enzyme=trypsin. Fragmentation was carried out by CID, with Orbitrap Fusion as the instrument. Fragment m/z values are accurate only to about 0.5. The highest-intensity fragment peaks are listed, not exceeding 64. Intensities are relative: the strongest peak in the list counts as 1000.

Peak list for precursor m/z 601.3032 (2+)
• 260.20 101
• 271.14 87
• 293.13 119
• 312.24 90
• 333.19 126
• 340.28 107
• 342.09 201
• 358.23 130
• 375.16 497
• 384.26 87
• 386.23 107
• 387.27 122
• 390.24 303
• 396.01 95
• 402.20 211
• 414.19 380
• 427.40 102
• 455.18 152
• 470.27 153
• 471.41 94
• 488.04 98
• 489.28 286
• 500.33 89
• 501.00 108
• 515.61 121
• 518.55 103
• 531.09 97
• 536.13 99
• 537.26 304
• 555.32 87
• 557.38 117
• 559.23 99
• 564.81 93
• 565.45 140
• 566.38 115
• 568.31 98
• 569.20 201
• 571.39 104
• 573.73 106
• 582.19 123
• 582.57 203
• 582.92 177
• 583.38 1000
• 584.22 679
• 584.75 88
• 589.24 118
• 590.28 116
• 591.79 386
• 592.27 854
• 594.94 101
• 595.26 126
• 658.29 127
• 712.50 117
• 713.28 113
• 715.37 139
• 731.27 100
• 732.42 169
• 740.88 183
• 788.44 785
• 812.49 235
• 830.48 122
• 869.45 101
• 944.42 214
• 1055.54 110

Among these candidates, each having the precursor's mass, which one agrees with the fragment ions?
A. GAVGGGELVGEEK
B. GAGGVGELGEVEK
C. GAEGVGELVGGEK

C; GAEGVGELVGGEK.

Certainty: 0.99
Peaks accounted for: 592.27 [parent-18^2+]; 788.44 [y8]; 414.19 [b5]; 537.26 [y11^2+]; 390.24 [y4]; 489.28 [y5]; 812.49 [b9]; 944.42 [y10]; 333.19 [y3]; 582.19 [b7-18]; 1055.54 [b12]; 386.23 [a5]; 869.45 [b10]; 731.27 [y7]